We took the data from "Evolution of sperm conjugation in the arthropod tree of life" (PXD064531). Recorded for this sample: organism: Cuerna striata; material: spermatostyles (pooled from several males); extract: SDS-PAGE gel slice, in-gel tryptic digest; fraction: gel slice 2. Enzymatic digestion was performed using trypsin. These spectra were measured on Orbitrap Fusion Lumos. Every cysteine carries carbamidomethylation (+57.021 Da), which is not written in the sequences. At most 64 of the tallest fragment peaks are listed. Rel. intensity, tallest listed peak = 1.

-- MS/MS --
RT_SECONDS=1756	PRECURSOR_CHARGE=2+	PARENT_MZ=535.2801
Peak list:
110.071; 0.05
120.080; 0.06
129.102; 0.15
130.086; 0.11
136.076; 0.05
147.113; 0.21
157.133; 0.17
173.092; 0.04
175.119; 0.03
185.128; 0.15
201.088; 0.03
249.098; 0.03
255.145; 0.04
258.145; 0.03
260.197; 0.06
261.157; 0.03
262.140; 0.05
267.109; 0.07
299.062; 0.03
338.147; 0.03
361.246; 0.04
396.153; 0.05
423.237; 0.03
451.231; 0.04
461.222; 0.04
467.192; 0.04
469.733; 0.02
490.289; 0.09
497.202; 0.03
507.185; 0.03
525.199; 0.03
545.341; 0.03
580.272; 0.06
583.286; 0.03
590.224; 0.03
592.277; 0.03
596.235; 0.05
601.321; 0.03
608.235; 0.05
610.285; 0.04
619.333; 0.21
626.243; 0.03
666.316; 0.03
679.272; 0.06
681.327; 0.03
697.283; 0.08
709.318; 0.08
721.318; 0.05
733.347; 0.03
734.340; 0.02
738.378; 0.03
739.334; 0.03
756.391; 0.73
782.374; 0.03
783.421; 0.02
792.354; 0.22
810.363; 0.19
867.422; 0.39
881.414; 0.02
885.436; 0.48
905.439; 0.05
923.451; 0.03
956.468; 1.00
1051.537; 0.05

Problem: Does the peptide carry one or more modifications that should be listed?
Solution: The answer is no.

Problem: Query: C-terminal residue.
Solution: That is lysine (K).

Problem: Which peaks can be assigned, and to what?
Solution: y1 +K at 147.113, y2 +L at 260.197, y3 +T at 361.246, y4 +E at 490.289, y5 +E at 619.333, y6 +H at 756.391, y7 +E at 885.436, y8 +A at 956.468, b2 +IA at 185.128, b4 +EH at 451.231, b5 +E at 580.272, b6 +E at 709.318, b7 +T at 810.363, b8 +L at 923.451, y1-H2O at 129.102, y1-NH3 at 130.086, y5-H2O at 601.321, y6-H2O at 738.378, y7-H2O at 867.422, y8-H2O^2+ at 469.733, b7-H2O at 792.354, b8-H2O at 905.439, a2 at 157.133, a4 at 423.237, a6 at 681.327, a7 at 782.374, internal-AE-CO at 173.092, internal-AE at 201.088, internal-EH-H2O at 249.098, internal-EH at 267.109, internal-AEH at 338.147, internal-EHE at 396.153, internal-AEHE at 467.192, internal-HEET at 497.202, internal-EHEE at 525.199, imm. H at 110.071

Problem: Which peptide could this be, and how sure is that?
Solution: IAEHEETLK (99%)

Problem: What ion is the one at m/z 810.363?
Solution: m/z: 810.363 | Ion: b7 | Description: the first 7 residues (IAEHEET), charge 1+

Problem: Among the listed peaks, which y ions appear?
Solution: y1, y2, y3, y4, y5, y6, y7 and y8.